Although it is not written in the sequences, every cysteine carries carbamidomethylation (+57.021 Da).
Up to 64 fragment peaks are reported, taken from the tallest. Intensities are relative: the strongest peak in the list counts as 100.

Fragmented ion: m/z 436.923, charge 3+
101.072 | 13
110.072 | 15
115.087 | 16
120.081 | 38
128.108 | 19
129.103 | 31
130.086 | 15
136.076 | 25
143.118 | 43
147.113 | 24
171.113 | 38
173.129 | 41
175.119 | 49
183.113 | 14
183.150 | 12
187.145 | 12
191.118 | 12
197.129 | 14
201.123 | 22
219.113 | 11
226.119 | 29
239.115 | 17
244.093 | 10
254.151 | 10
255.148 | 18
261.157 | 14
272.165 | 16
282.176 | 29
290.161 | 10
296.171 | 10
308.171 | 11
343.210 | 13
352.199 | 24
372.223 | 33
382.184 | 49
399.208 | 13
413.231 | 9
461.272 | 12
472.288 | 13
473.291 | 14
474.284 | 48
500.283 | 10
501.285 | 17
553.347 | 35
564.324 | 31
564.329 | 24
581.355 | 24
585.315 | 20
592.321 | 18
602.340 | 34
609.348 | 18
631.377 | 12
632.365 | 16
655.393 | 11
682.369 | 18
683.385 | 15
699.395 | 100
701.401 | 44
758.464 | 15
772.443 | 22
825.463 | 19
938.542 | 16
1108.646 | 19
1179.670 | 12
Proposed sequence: VTGLIGHAVSLNK, probability 0.99
Calculated mass: 1307.7561 Da
Share of listed intensity explained: 19%
Protein's organism: Sordaria macrospora
Peak annotations: 110.072 -> immonium H, 129.103 -> y1-H2O, 130.086 -> y1-NH3, 147.113 -> y1, 173.129 -> a2, 183.113 -> b2-H2O, 201.123 -> b2, 261.157 -> y2, 413.231 -> y8++, 461.272 -> y4, 631.377 -> y6, 825.463 -> y8, 938.542 -> y9, 1108.646 -> y11

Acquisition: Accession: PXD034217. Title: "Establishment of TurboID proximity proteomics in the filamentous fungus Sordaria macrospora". Species sampled: Sordaria macrospora. The study establishes TurboID-based proximity labeling (BioID) in the filamentous fungus Sordaria macrospora, using the STRIPAK complex interactor SCI1 as bait. Four biological replicates of a deletion strain complemented with SCI1-TurboID and four of a control strain expressing free TurboID were biotin-boosted, and biotinylated proteins were affinity-enriched and quantified label-free. Experimental condition: material: mycelium; medium: Sordaria Westergaard's medium with 50 nM biotin and 40 mg/L arginine; time: 4 days growth; treatment: biotin boost 10 µM, 30 min; extract: biotin affinity purification (Strep-Tactin). The peptides result from digestion with trypsin. Instrument | Q Exactive HF. Charge deconvolution was applied to those fragments whose charge was readable.